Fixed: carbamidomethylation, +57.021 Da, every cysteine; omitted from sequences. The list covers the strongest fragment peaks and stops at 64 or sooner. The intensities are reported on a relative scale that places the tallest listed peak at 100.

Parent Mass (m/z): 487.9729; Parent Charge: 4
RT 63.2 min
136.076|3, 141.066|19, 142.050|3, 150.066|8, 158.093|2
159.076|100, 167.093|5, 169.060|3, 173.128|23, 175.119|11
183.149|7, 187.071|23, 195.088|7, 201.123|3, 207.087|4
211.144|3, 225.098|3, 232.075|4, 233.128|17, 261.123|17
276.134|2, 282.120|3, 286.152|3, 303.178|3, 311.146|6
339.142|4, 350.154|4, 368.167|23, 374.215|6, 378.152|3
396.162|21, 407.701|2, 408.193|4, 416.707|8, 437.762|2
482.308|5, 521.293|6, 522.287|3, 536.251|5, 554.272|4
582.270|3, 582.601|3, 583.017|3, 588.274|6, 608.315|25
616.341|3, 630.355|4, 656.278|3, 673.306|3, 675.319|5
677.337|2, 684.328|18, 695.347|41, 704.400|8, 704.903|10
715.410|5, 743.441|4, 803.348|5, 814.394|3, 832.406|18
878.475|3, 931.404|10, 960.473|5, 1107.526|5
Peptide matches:
- DAGGSGHPYFQHSSFAQR, 0.99
Modifications: none | Molecular formula: C85H117N27O27 | Monoisotopic mass: 1947.8612 Da | Precursor error: +0.7 ppm | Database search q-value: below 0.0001 | Protein: Uncharacterized protein (LtaPh_3538400, A0A640KV72) | Order not shown by the fragments: D1-A2, G3-H7, P8-Y9, S14-F15
Labelled peaks: 159.076 a2 | 695.347 y6 | 608.315 y5 | 187.071 b2 | 684.328 y11^2 | 832.406 y7 | 261.123 int PY | 233.128 int PY-CO | 175.119 y1 | 416.707 y7^2 | 195.088 int GH | 588.274 y16^3 | 374.215 y3 | 167.093 int GH-CO | 960.473 y8 | 536.251 int PYFQ | 675.319 y11-H2O^2 | 1107.526 y9 | 408.193 y7-NH3^2 | 554.272 y9^2 | 207.087 int HS-H2O | 339.142 int GSGH | 169.060 b2-H2O | 303.178 y2 | 673.306 int PYFQH | 225.098 int HS | 136.076 immonium Y | 286.152 y2-NH3 | 282.120 int SGH | 814.394 y7-H2O | 276.134 int FQ | 677.337 y6-H2O | 407.701 y7-H2O^2 | 158.093 y1-NH3

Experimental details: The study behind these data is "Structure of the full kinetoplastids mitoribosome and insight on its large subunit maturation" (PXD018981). Species listed for the study: Leishmania tarentolae and Trypanosoma cruzi cruzi. Digestion: trypsin. Measured on Q Exactive (HCD).